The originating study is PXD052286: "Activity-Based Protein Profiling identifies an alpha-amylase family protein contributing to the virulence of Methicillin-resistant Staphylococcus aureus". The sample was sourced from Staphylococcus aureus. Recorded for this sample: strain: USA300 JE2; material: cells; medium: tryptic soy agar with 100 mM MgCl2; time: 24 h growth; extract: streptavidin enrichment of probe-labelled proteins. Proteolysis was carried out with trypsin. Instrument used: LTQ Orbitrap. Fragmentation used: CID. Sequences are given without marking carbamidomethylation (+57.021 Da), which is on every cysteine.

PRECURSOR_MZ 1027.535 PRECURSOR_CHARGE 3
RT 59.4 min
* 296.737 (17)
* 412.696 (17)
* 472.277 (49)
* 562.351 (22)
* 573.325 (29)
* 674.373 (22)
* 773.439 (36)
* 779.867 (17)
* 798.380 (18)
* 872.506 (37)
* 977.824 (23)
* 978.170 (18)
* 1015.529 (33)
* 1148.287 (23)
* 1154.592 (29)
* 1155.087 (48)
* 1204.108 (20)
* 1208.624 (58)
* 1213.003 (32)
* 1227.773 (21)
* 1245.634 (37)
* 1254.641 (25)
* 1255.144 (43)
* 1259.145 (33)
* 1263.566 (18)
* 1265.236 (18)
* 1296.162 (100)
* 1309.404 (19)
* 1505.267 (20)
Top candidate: TVYTVTPEISSDVNEFVLDVVVTTPEVK (90%)
Molecular formula: C139H222N30O48
Bonds covered: 7 of 27
Marked peaks: 472.28 y4+, 573.33 y5+ +T, 674.37 y6+ +T, 773.44 y7+ +V, 872.51 y8+ +V, 1208.62 y22++, 1259.15 y23++ +T